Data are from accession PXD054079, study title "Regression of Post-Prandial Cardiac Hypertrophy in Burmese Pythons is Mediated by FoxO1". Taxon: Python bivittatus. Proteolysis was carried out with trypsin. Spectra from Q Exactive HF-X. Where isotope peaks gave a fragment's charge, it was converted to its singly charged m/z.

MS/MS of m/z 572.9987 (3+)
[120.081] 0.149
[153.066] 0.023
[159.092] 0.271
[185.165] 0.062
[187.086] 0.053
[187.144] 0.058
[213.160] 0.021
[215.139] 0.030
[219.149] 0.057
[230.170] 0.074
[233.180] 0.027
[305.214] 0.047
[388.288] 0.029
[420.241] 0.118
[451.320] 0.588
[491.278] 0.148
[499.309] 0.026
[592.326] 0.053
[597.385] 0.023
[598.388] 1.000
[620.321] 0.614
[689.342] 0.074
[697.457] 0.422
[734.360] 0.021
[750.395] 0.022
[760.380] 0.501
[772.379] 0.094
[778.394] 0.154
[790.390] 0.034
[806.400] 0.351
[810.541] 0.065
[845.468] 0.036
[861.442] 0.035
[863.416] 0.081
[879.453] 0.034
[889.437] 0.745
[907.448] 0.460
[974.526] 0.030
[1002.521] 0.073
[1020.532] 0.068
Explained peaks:
mz,ion
451.320,y1 +K[+304.2071]
598.388,y2 +F
697.457,y3 +V
810.541,y4 +I
420.241,b1 +[+304.2071]-D
491.278,b2 +A
620.321,b3 +E
806.400,b4 +W
907.448,b5 +T
1020.532,b6 +I
889.437,b5-H2O
1002.521,b6-H2O
592.326,a3
879.453,a5
185.165,internal IV-CO
187.144,internal TI-CO
213.160,internal IV
215.139,internal TI
120.081,immonium F
159.092,immonium W
305.214,whole tag
First choice: [+304.2071]-DAEWTIVFK[+304.2071] (prob. 99%)
Modified residues: a TMTpro tag on the N-terminus and a TMTpro tag on K9
Formula: C69[13C]14H127N13[15N]4O21
Explained intensity: 79%
Organism: Python bivittatus
Neutral mass: 1715.974 Da